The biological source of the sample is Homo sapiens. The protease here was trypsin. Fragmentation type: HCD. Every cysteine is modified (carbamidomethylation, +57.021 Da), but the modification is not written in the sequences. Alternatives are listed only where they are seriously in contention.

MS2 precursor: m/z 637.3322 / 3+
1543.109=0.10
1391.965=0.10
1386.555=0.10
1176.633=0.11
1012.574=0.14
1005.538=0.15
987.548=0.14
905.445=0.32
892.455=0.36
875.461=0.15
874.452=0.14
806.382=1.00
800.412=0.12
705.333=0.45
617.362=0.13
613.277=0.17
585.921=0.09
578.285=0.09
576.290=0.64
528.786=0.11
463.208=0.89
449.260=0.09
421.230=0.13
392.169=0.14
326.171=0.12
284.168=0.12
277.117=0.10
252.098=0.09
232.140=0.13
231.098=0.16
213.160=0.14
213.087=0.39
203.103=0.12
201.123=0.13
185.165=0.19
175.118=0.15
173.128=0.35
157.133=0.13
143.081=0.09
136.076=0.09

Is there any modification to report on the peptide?
No modifications to list.

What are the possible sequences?
KVFELMGSIVTEIACGR (prob. 99%)

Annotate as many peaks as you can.
175.12	y1
232.14	y2
392.17	y3
463.21	y4
576.29	y5
705.33	y6
806.38	y7
905.45	y8
617.36	b5
892.46	b8
1005.54	b9
874.45	b8-H2O
173.13	SI-CO internal
185.17	IV-CO internal
201.12	SI internal
203.10	TE-CO internal
213.09	TE-H2O internal
213.16	IV internal
231.10	TE internal
277.12	FE internal

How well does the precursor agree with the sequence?
theoretical_mz=637.3340; error=-2.8 ppm.